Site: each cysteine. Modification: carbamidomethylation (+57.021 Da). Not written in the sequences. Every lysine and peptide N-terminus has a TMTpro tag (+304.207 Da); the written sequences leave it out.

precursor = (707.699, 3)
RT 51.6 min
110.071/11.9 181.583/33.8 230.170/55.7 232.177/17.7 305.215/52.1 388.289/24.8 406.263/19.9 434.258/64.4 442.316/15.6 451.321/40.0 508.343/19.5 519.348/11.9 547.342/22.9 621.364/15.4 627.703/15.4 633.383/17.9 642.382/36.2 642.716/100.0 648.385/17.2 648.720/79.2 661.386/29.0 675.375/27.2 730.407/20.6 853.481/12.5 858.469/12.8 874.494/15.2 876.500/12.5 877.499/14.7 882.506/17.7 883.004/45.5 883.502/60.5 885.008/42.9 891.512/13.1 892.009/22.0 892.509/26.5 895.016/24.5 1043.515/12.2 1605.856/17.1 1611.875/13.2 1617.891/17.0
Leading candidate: EINS[+79.9663]QS[+79.9663]DKK
ID confidence: firm
Next best: none
Matched intensity: 26%
Backbone bonds with an ion: 5 of 8
From protein: Pre-mRNA splicing factor, putative (PF3D7_0403200, Q8I1Z8)
Species: Plasmodium falciparum
Observed mass: 2120.075 Da
Assigned peaks: 305.215 -> cleaved tag, 406.263 -> a1, 434.258 -> b1, 442.316 -> y2²⁺, 451.321 -> y1, 519.348 -> a2, 547.342 -> b2, 661.386 -> b3, 730.407 -> b4-H3PO4, 858.469 -> b5-H3PO4

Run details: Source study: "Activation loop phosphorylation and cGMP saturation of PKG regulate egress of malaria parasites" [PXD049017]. This sample is of Plasmodium falciparum 3D7 origin. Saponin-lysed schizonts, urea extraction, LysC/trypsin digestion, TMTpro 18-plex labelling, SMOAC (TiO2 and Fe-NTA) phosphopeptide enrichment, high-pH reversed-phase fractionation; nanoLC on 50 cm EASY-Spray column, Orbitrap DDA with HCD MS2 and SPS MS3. Conditions of this sample: strain: 3D7; material: schizonts; treatment: compound 2 for 2 h then washout for 15 min; extract: phosphopeptides (SMOAC TiO2 and Fe-NTA), high pH reversed-phase fraction; tmt mix: PKG-GFP control, pkg T695A and pkg T695E lines (rapamycin treated), 3 biological x 2 technical replicates; fraction: 4. Proteolysis: trypsin. Run on Orbitrap Eclipse, fragmented with HCD.